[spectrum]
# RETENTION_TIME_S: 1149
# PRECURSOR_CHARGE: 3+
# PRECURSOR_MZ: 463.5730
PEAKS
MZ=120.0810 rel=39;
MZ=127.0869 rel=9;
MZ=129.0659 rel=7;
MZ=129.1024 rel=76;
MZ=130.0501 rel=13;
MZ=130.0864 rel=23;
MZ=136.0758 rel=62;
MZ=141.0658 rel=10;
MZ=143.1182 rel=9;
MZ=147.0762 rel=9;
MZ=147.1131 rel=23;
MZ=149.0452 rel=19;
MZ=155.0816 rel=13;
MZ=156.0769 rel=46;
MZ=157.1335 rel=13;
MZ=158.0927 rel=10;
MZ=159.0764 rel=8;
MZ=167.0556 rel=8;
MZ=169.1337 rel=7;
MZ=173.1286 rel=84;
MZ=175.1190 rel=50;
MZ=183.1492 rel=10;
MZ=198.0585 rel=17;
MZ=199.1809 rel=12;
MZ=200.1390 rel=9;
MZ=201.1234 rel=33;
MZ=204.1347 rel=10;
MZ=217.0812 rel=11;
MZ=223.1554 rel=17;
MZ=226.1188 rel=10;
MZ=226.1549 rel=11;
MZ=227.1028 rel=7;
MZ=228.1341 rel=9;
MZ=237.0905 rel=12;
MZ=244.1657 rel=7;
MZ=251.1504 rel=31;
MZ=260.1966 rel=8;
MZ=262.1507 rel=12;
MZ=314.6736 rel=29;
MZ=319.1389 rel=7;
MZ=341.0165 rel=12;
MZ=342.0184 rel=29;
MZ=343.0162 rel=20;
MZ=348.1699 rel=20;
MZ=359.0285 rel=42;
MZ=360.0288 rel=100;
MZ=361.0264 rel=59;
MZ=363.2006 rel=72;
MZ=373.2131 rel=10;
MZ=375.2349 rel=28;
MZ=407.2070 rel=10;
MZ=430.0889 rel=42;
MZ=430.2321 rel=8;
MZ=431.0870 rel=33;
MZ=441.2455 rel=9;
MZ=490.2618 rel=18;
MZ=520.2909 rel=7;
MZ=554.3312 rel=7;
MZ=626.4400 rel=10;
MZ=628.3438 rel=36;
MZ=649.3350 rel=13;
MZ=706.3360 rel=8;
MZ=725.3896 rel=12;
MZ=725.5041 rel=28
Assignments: y1 (175.1190), y2 (262.1507), y3 (375.2349), y4 (490.2618), y6 (706.3360), b2 (226.1549), b4 (441.2455), b5 (554.3312), y1-NH3 (158.0927)
Potential peptides:
* KPQSLEDTDLSR (good)
Mods: none; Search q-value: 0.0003; Precursor neutral mass: 1387.697 Da

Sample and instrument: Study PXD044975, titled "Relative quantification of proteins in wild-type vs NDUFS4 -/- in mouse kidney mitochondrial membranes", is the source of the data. Origin (species): Mus musculus. Sample details: material: kidney mitochondrial membranes; genotype: wild type; health: healthy; time: age 4-5 weeks. Proteins were proteolysed with trypsin. Instrument: Q Exactive HF; fragmentation: HCD.